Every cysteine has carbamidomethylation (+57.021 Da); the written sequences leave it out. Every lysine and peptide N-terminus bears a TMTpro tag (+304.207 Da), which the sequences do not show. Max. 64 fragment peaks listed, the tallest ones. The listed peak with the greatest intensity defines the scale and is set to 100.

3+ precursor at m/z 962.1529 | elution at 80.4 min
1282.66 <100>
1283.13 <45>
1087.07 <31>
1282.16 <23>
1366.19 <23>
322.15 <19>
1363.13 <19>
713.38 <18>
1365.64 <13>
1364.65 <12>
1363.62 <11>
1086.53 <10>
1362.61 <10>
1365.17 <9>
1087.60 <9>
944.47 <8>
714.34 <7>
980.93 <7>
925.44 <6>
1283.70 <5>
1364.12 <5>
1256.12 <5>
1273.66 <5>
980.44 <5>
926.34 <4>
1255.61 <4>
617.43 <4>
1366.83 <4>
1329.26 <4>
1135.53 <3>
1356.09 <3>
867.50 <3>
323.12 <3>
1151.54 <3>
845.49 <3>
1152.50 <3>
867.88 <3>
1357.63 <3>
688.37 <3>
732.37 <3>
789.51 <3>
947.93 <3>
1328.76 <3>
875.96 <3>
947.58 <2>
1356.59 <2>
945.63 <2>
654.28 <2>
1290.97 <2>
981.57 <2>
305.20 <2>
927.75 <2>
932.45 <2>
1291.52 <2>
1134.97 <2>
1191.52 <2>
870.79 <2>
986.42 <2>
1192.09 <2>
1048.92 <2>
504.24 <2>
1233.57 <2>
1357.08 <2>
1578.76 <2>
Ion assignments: 322.15 (y2 +FR); 713.38 (y5 +YLD); 925.44 (y7 +PD); 1151.54 (y9 +PE); 654.28 (y10²⁺ +R); 504.24 (b3 +AGA); 617.43 (b4 +L); 688.37 (b5 +A); 1135.53 (b9); 867.50 (b14²⁺); 980.44 (b16²⁺ +PE); 1086.53 (b18²⁺ +PD); 1282.16 (b21²⁺ +YLD); 305.20 (y2-NH3); 714.34 (y5 M+1); 926.34 (y7 M+1)
Call: AGALATGCEVTLERPEPDYLDFR
Conf.: 0.99
Close rivals: nothing close
Mods: only the fixed ones; Molecular formula: C120[13C]7H199N31[15N]2O41S; Precursor error: -1.0 ppm; Explained intensity: 23%; Cleavages seen: 9 of 22; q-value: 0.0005; Protein match: Peptidase M20 domain-containing protein 2 (KY5_3422c, A0A291Q9G8); Organism: Streptomyces formicae; Precursor neutral mass: 2883.437 Da

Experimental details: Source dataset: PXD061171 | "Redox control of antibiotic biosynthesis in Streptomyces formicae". Source species: Streptomyces formicae. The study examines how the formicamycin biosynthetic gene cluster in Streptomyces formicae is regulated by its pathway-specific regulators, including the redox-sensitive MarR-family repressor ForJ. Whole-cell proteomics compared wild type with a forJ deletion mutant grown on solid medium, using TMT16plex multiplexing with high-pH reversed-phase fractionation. Recorded for this sample: material: whole-cell biomass; medium: SFM agar; time: 5 days growth. Digestion protease: trypsin. Tandem mass spectra were obtained on Orbitrap Eclipse by means of CID fragmentation. Low-resolution MS/MS; allow 0.5 m/z on fragment masses.